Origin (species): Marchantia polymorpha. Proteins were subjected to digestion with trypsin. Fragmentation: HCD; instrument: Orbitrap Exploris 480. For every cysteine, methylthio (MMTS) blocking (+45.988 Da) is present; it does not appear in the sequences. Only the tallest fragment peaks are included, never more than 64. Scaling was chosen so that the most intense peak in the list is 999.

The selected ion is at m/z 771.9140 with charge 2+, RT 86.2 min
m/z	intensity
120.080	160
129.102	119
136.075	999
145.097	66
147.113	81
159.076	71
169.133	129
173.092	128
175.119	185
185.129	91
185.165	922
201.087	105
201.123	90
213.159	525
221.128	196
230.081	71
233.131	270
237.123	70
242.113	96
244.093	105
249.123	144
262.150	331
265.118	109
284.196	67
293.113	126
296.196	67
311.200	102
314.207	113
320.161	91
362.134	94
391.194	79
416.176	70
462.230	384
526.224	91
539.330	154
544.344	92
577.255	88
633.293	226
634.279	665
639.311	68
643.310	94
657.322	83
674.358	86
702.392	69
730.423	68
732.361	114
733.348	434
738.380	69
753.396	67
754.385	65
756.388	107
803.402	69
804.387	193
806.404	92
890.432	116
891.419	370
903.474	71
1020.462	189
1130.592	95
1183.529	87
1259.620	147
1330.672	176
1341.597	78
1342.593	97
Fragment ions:
- y1, 147.11
- y5, 544.34
- y6, 730.42
- y10, 1130.59
- y12, 1330.67
- b2, 213.16
- b3, 284.20
- y1-H2O, 129.10
- y12-NH3²⁺, 657.32
- a2, 185.17
- AETN internal, 416.18
Matches:
* VIAETNNAWANLVK (90%)
Formula: C69H111N19O21
Monoisotopic mass: 1541.8202 Da
Explained intensity: 22%
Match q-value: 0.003
Protein's organism: Marchantia polymorpha
Neutral mass: 1541.813 Da
Residues whose order the peaks leave open: V1-I2, T5-A8, A10-V13